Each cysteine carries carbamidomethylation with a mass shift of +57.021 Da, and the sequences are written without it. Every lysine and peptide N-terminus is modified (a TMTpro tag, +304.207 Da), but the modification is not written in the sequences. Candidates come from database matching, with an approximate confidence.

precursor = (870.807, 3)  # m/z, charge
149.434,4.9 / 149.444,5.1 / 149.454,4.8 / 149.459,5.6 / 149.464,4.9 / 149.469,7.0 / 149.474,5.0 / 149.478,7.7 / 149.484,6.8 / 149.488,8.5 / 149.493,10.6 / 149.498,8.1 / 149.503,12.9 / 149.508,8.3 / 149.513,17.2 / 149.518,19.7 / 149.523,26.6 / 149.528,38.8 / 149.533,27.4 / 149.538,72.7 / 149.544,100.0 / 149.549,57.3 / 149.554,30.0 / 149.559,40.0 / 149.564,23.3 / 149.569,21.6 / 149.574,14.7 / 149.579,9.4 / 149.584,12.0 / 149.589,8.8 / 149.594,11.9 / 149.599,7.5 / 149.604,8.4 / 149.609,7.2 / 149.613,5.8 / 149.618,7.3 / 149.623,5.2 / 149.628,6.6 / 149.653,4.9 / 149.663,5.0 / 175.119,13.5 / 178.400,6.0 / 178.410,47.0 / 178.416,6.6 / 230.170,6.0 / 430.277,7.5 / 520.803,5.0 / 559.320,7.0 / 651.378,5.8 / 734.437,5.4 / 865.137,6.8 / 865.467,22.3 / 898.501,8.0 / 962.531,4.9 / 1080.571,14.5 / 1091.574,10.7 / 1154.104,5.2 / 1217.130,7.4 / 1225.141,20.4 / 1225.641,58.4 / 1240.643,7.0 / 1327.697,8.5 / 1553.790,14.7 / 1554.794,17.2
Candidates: {"FAGAHLRPEGQNLVQEELAAR": "probable"}
Modifications: only the fixed ones; Organism: Homo sapiens; Precursor neutral mass: 2609.399 Da; Residues the ladder does not order: F1-A4, H5-R7, P8-E9, G10-E16, L18-A20
Fragment annotation:
ion	m/z
y1	175.119
y4	430.277
b7-NH3++	520.803
y5	559.320
b4	651.378
parent-NH3+++	865.137
y12	1327.697
y14	1553.790
y14 13C	1554.794

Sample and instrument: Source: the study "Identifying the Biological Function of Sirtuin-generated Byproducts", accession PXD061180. The sample comes from Homo sapiens. For digestion, trypsin was used. The instrument in this experiment was Orbitrap Fusion Lumos; ions were fragmented by HCD.